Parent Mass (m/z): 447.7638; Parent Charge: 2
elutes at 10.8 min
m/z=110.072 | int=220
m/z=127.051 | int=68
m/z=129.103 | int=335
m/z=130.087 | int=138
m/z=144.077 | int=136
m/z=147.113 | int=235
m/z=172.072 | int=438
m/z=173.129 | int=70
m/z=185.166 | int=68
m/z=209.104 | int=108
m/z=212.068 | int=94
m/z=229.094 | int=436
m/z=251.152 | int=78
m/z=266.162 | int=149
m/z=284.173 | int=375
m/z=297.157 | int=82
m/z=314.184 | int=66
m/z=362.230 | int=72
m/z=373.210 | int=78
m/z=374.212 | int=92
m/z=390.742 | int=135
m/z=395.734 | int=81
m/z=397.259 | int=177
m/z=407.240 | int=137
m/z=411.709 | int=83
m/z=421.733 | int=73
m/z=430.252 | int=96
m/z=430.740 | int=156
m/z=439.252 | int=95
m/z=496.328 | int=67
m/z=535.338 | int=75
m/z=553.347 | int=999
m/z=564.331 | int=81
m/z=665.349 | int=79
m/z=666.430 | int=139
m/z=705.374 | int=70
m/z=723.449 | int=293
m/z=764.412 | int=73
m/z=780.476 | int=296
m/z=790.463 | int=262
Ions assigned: 553.347 -> y5, 172.072 -> b2, 229.094 -> b3, 284.173 -> y2, 129.103 -> y1-H2O, 780.476 -> y8, 723.449 -> y7, 147.113 -> y1, 110.072 -> immonium H, 397.259 -> y3, 266.162 -> y2-H2O, 666.430 -> y6, 130.087 -> y1-NH3, 407.240 -> int GVIH, 144.077 -> a2, 390.742 -> y8++, 439.252 -> parent-NH3++, 212.068 -> b3-NH3, 251.152 -> int IH, 362.230 -> y7++, 496.328 -> y4
Putative peptide: NGGIGVIHK
Match probability: 0.99
Elemental formula: C39H67N13O11
Precursor error: +5.3 ppm
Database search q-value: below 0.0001
Protein's organism: Nitratidesulfovibrio vulgaris
Neutral mass: 893.513 Da
Stretches of unproven order: none

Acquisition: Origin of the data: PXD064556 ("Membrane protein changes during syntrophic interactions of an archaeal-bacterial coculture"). Species listed for the study: Nitratidesulfovibrio vulgaris str. Hildenborough and Methanococcus maripaludis S2. Sample conditions: material: whole cells; medium: CCMA medium, anaerobic, 37 °C; time: stationary phase. Protease: trypsin. Note that the data were acquired on Orbitrap Exploris 480 with HCD fragmentation.